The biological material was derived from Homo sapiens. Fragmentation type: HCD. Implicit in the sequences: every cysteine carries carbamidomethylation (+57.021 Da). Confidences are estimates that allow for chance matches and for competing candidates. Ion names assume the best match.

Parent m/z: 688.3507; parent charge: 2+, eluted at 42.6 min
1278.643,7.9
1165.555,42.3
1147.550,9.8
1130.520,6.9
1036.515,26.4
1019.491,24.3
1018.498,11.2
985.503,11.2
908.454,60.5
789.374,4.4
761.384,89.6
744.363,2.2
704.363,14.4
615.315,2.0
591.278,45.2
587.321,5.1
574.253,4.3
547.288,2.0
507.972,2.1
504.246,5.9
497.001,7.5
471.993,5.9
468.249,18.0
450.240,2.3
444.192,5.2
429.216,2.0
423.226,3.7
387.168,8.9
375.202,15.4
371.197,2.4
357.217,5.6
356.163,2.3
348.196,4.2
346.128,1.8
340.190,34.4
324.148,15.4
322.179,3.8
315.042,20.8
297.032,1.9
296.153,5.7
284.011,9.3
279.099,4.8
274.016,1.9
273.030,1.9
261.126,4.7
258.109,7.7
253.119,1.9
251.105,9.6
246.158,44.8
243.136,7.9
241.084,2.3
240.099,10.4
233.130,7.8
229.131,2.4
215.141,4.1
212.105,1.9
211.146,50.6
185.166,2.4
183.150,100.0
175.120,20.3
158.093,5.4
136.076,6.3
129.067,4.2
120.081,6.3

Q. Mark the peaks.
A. 175.120 [y1], 246.158 [y2], 375.202 [y3], 504.246 [y4], 591.278 [y5], 704.363 [y6], 761.384 [y7], 908.454 [y8], 1036.515 [y9], 1165.555 [y10], 1278.643 [y11], 211.146 [b2], 340.190 [b3], 468.249 [b4], 615.315 [b5], 158.093 [y1-NH3], 229.131 [y2-NH3], 574.253 [y5-NH3], 744.363 [y7-NH3], 1018.498 [y9-H2O], 1019.491 [y9-NH3], 1147.550 [y10-H2O], 322.179 [b3-H2O], 450.240 [b4-H2O], 183.150 [a2], 587.321 [a5], 215.141 [LE-CO internal], 240.099 [EQ-H2O internal], 243.136 [LE internal], 258.109 [EQ internal], 346.128 [SEE internal], 371.197 [LEQ internal], 120.081 [imm F]

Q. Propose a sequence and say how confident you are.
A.
1. PLEQFGISEEAR, 0.99